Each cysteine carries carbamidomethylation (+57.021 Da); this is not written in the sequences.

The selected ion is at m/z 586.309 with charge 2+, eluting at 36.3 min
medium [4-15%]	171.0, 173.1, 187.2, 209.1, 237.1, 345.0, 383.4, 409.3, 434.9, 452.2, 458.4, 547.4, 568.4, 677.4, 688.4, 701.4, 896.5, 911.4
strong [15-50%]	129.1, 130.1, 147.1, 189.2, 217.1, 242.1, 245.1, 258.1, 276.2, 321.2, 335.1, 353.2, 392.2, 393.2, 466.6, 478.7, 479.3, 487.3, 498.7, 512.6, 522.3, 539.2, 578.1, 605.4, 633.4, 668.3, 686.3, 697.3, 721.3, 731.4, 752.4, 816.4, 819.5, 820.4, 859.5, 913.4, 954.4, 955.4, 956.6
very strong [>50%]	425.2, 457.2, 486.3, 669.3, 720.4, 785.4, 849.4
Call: NTHVSFPLEK [99%]
PTMs: none; Chemical formula: C53H82N14O16; Intensity explained: 32%; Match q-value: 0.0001; Neutral mass: 1170.603 Da
Annotated peaks: 147.1 (y1 +K), 276.2 (y2 +E), 486.3 (y4 +PL), 633.4 (y5 +F), 720.4 (y6 +S), 819.5 (y7 +V), 956.6 (y8 +H), 353.2 (b3 +NTH), 452.2 (b4 +V), 539.2 (b5 +S), 686.3 (b6 +F), 896.5 (b8 +PL), 129.1 (y1-18), 335.1 (b3-18), 668.3 (b6-18), 669.3 (b6-17), 487.3 (y4 isotope), 721.3 (y6 isotope), 820.4 (y7 isotope)

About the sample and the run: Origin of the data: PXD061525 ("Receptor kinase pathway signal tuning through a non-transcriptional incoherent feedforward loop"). The specimen is from Arabidopsis thaliana. Enzyme used for proteolysis: trypsin. Measurements were performed with Orbitrap Fusion as the instrument. Fragments were measured at unit resolution, so match them within 0.5 m/z.